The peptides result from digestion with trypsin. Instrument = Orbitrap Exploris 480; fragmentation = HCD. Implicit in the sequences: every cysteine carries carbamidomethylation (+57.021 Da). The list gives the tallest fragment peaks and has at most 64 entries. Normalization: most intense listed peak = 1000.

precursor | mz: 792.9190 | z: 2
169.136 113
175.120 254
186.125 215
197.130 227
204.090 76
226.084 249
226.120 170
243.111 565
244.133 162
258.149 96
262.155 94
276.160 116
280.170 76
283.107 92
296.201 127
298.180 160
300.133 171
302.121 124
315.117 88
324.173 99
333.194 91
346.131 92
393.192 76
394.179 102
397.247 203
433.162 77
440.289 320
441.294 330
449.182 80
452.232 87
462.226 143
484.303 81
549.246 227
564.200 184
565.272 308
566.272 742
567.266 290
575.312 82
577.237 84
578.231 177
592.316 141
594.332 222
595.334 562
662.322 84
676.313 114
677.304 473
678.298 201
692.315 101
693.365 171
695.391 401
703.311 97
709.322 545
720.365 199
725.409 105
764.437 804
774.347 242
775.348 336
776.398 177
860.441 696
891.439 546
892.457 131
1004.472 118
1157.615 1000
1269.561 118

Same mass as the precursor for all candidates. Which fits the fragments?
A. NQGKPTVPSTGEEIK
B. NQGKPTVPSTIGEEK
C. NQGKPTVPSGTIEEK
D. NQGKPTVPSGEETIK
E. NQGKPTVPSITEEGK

Which one? B, NQGKPTVPSTIGEEK. Matching the b and y ions to the spectrum gives 5 for A, 7 for B, 5 for C, 4 for D and 5 for E.

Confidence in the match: firm
Explained peaks:
- 276.160: y2+
- 462.226: y4+
- 575.312: y5+
- 860.441: y8+
- 1157.615: y11+
- 243.111: b2+
- 300.133: b3+
- 725.409: b7+
- 258.149: y2-H2O+
- 226.084: b2-NH3+
- 283.107: b3-NH3+
- 892.457: b9-NH3+
- 280.170: int(PTV-H2O)
- 298.180: int(PTV)